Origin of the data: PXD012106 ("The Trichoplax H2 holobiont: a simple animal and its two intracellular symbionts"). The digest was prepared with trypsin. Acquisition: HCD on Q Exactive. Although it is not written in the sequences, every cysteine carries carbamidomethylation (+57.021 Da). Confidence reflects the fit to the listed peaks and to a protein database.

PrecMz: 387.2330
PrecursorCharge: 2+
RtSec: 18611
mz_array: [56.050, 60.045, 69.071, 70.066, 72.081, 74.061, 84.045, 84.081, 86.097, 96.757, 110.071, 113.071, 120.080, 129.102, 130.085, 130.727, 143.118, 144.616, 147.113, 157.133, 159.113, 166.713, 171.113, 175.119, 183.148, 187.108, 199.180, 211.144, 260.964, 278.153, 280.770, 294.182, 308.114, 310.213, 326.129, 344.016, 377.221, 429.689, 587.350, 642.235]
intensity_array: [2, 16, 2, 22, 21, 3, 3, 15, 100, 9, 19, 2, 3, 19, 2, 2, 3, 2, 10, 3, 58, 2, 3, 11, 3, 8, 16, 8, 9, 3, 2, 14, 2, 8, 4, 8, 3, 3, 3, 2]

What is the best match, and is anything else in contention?
SVPLVMK (high)

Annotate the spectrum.
- a1, 60.045
- immonium P, 70.066
- immonium V, 72.081
- immonium K-NH3, 84.081
- immonium L/I, 86.097
- y1-H2O, 129.102
- y1-NH3, 130.085
- y1, 147.113
- a2, 159.113
- int. PL-CO, 183.148
- b2, 187.108
- int. PL, 211.144
- y2, 278.153
- y5++, 294.182
- int. VPL, 310.213
- y3, 377.221

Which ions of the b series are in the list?
b2.

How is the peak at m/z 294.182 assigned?
m/z: 294.182 | Ion: y5++ | Description: the last 5 residues (PLVMK), charge 2+